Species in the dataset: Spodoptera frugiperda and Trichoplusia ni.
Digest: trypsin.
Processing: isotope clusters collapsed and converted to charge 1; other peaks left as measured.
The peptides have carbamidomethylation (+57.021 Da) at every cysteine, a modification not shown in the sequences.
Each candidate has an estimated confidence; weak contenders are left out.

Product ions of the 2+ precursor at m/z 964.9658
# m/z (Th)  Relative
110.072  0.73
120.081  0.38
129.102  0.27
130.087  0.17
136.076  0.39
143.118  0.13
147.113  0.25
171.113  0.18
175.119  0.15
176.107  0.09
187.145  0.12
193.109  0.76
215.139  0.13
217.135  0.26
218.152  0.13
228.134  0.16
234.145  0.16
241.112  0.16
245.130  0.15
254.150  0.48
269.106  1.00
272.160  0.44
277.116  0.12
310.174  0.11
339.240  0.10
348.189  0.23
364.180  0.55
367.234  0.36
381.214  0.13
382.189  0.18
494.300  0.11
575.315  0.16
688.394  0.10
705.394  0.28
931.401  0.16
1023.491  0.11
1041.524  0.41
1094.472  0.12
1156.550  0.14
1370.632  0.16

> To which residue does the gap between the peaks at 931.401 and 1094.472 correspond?
Subtraction gives 163.071, which matches the residue mass of tyrosine (Y) (163.063).

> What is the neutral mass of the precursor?
The calculation (m/z − 1.00728) × 2 returns 1927.917 Da.

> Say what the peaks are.
110.07,Imm-H
120.08,Imm-F
129.10,y1-H2O
130.09,y1-NH3
136.08,Imm-Y
147.11,y1
217.14,MI-CO internal
228.13,LN internal
234.15,y2
241.11,a2
245.13,MI internal
254.15,IAS-H2O internal
269.11,b2
272.16,IAS internal
348.19,y3
364.18,b3-H2O
382.19,b3
575.32,y5
688.39,y6
931.40,b8
1094.47,b9

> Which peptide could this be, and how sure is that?
HMIASDFEYFLNLNSK 99%

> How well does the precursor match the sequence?
Calculated m/z 964.9642 implies an error of +1.7 ppm.

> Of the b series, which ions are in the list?
b2, b3, b8 and b9.

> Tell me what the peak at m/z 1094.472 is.
That peak, m/z 1094.472, is b9: the first 9 residues (HMIASDFEY), charge 1+.